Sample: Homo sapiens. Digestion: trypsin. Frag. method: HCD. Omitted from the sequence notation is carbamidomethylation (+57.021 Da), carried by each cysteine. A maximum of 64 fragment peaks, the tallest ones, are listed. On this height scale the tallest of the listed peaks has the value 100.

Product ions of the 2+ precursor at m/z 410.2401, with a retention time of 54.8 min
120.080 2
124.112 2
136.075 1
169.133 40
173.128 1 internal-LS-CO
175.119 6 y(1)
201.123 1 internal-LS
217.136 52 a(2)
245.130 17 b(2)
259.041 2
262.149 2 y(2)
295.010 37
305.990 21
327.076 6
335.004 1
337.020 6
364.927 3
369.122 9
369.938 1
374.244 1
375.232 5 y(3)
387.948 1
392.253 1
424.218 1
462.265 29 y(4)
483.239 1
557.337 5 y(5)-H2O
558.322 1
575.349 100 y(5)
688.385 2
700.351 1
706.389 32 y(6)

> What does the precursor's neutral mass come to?
818.466 Da [(m/z − 1.00728) × 2].

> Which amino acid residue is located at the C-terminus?
Arginine (R).

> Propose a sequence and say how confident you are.
IMLSLSR
Estimated probability: 0.99

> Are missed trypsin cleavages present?
None were missed.

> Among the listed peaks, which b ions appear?
b2.